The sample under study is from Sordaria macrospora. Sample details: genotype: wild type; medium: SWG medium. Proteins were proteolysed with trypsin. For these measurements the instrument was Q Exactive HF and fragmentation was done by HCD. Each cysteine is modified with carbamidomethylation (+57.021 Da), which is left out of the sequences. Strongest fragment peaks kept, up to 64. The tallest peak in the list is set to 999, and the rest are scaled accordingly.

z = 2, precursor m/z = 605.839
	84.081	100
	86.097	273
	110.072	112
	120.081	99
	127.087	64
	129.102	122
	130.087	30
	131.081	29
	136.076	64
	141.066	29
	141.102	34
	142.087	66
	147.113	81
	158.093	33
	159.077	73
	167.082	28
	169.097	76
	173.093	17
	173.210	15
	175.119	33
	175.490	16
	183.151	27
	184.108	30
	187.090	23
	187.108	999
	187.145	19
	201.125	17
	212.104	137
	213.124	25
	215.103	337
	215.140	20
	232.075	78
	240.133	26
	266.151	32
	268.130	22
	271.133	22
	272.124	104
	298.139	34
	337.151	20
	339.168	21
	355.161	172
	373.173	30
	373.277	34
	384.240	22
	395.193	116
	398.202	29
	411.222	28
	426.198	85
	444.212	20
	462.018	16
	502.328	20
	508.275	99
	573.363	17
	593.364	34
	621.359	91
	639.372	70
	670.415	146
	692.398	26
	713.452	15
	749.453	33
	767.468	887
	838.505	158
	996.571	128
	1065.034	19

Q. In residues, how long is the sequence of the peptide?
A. 12 residues.

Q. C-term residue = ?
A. That is lysine (K).

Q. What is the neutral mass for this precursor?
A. 1209.663 Da, the result of (m/z minus 1.00728) times 2.

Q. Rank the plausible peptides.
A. DVGTAPPAELLK
Probability: 99%

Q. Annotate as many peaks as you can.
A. a2 187.11; y7 767.47; b2 215.10; imm. L/I 86.10; b4-H2O 355.16; y8 838.51; y6 670.42; y10 996.57; y1-H2O 129.10; internal PPAE 395.19; b3 272.12; imm. K-NH3 84.08; internal PPAEL 508.28; internal PPAELL 621.36; b5-H2O 426.20; y1 147.11; internal AP 169.10; internal GT 159.08; y3 373.28; internal PAE 298.14; internal AP-CO 141.10; y7-H2O 749.45; internal APP 266.15; b4 373.17; y1-NH3 130.09; internal GT-H2O 141.07; internal GT-CO 131.08; internal PAEL 411.22; y7(2+) 384.24; y4 502.33; b5 444.21; internal TA 173.09; y5 573.36

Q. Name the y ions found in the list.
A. y1, y3, y4, y5, y6, y7, y8 and y10.